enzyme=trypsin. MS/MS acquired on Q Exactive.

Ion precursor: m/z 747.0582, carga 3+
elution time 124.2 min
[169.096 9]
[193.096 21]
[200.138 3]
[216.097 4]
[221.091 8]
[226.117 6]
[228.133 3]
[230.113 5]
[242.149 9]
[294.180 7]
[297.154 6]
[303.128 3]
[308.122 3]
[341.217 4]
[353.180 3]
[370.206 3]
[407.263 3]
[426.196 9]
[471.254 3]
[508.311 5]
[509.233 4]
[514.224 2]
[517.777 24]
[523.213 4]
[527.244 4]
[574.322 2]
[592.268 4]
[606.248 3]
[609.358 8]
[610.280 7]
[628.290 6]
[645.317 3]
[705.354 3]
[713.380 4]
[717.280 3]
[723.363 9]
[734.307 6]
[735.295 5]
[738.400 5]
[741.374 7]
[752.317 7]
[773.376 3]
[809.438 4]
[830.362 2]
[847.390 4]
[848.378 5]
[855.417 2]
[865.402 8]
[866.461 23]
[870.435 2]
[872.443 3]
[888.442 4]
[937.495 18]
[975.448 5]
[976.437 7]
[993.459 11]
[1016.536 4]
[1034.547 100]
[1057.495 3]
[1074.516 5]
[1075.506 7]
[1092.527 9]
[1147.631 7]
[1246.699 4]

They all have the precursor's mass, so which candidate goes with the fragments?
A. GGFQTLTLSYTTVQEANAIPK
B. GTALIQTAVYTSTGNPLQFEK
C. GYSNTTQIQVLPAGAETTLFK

Pick C, GYSNTTQIQVLPAGAETTLFK. Matches among the b and y ions: 1 for A, 1 for B and 20 for C.

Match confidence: 99%
Annotated peaks:
- y10, 1034.55
- y10^2, 517.78
- y8, 866.46
- a2, 193.10
- y9, 937.50
- b9, 993.46
- b10, 1092.53
- internal PAGAE, 426.20
- internal PA, 169.10
- internal QI, 242.15
- b2, 221.09
- y5, 609.36
- b8, 865.40
- b9-17, 976.44
- prec-17^3, 741.37
- b7, 752.32
- y2, 294.18
- b10-17, 1075.51
- y11, 1147.63
- internal PAGA, 297.15
- b7-18, 734.31
- internal PAG, 226.12
- b10-18, 1074.52
- b7-17, 735.30
- y4, 508.31
- b9-18, 975.45
- b8-17, 848.38
- internal TQ, 230.11
- y6, 738.40
- b8-18, 847.39
- y10-18, 1016.54
- internal IQV, 341.22
- internal NT, 216.10
- b5, 523.21
- y7, 809.44
- y12, 1246.70
- internal PAGAET, 527.24
- internal QV, 228.13
- y3, 407.26
- internal QV-28, 200.14
- internal SNT, 303.13
- internal QIQ, 370.21
- b3, 308.12
- b6-18, 606.25
- internal TQIQ, 471.25
- y11^2, 574.32